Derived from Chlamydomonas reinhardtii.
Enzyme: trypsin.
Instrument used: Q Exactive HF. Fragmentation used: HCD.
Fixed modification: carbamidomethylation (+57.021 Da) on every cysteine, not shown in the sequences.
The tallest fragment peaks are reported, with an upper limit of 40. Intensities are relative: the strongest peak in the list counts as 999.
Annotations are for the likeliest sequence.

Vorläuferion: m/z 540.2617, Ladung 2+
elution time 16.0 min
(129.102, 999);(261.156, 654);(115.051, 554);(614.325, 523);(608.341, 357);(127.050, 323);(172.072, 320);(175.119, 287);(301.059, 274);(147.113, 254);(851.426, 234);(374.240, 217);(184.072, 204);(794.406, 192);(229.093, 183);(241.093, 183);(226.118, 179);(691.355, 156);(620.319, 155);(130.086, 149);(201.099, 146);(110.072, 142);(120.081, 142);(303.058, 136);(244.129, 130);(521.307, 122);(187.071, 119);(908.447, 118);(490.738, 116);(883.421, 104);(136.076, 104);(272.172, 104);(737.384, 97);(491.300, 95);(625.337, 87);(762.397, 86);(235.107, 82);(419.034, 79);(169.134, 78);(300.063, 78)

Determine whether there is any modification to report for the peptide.
No reportable modification.

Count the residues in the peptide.
It contains 12 residues.

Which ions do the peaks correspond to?
129.102 is y1-H2O; 261.156 is y2; 115.051 is b2; 608.341 is y5; 172.072 is b3; 147.113 is y1; 851.426 is y8; 374.240 is y3; 794.406 is y7; 229.093 is b4; 130.086 is y1-NH3; 201.099 is a4; 120.081 is imm F; 244.129 is y2-NH3; 521.307 is y4; 187.071 is GE internal; 908.447 is y9; 737.384 is y6; 235.107 is SF internal

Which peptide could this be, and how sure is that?
GGGGGGESFLNK [near certain]

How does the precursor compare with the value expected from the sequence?
Calc. m/z 540.2594, error +4.2 ppm.

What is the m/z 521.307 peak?
m/z 521.307 is assigned as y4, that is, the last 4 residues (FLNK), charge 1+.